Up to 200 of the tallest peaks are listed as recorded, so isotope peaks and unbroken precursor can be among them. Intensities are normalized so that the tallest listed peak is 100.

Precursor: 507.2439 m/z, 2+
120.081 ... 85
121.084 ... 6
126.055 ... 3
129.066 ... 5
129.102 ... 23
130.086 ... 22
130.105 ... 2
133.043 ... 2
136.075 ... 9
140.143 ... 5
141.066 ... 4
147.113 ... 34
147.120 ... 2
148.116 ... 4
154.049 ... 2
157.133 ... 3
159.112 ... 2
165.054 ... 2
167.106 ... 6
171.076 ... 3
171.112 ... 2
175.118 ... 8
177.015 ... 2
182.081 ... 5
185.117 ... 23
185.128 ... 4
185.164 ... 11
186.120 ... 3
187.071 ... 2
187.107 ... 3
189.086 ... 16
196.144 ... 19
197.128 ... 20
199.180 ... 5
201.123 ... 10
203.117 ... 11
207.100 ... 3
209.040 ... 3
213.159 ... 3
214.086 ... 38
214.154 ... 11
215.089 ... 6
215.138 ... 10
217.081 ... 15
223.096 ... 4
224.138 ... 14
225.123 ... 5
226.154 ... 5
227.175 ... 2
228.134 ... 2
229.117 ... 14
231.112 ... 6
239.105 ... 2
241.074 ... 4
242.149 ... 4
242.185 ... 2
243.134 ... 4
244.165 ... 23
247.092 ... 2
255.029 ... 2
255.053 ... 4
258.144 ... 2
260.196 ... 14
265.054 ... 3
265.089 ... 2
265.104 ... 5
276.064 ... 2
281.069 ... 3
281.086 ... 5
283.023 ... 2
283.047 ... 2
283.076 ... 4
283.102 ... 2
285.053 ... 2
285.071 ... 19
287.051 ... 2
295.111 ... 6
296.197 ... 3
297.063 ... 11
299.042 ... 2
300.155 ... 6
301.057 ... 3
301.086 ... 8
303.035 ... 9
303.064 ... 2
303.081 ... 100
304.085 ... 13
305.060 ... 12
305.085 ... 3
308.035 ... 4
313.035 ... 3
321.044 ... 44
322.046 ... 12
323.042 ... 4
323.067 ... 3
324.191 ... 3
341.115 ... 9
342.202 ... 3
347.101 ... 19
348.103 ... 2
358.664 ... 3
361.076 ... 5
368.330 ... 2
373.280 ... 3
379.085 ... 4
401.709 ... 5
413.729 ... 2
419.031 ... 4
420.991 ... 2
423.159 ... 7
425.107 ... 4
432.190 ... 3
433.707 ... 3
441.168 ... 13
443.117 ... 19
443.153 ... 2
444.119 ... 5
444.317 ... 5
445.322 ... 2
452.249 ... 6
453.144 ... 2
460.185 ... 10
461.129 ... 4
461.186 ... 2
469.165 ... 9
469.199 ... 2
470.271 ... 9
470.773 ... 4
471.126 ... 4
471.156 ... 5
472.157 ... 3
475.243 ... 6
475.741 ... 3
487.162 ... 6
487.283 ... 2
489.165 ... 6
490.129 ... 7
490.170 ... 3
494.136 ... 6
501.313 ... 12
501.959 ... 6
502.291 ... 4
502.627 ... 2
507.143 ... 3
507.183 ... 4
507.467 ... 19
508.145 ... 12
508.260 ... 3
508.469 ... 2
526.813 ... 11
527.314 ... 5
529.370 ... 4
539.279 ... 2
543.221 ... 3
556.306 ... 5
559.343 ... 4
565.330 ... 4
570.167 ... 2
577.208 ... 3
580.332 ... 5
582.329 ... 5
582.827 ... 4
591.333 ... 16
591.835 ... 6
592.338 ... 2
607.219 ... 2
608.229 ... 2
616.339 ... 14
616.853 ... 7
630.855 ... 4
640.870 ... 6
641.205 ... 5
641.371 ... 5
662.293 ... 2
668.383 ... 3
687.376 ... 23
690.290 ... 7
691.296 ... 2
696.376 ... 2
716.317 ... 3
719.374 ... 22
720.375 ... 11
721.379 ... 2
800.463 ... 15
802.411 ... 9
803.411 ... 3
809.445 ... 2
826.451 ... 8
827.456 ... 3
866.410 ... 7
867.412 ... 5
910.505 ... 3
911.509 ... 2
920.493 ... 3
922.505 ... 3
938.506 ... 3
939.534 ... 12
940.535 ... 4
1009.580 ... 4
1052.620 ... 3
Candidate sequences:
1. FM(ox)C(cam)DALIK - 0.95
Theoretical neutral mass: 1012.4722 Da
Precursor mass error: +1.1 ppm
Explained intensity: 22%
Backbone bonds with an ion: 7 of 7
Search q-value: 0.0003
Protein match: Importin-5 (IPO5, O00410)
Location: 748-755
Organism: Homo sapiens
Residues whose order the peaks leave open: none
What each peak is: y_1 = 147.113 | y_2 = 260.196 | y_3 = 373.280 | y_4 = 444.317 | y_5 = 559.343 | y_6 = 719.374 | y_7 = 866.410 | y_7^2+ = 433.707 | b_2 = 295.111 | b_4 = 570.167 | b_5 = 641.205 | y_1-H2O = 129.102 | y_1-NH3 = 130.086 | y_2-H2O = 242.185 | y_7-CH4SO = 802.411 | y_7-CH4SO^2+ = 401.709 | b_2-CH4SO = 231.112 | b_5-CH4SO = 577.208 | b_6-CH4SO = 690.290 | precursor-CH4SO^2+ = 475.243 | F immonium = 120.081 | C(cam) immonium = 133.043 | F immonium iso1 = 121.084 | y_1-H2O iso1 = 130.105 | y_1 iso1 = 148.116 | y_4 iso1 = 445.322 | precursor-CH4SO^2+ iso1 = 475.741 | b_6-CH4SO iso1 = 691.296 | y_6 iso1 = 720.375 | y_6 iso2 = 721.379 | y_7-CH4SO iso1 = 803.411 | y_7 iso1 = 867.412

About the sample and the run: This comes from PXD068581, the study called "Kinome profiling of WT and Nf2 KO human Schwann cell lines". This sample is of Homo sapiens origin. Sample conditions: strain: hTERT ipn02.3 2lambda Schwann cell line; material: cultured Schwann cells; genotype: NF2 knockout; clone: NF2 knockout clone 3; medium: DMEM with 10% fetal bovine serum; extract: multiplexed kinase inhibitor bead (MIB) enrichment. The protease used was trypsin. Which instrument and fragmentation? Q Exactive HF and HCD.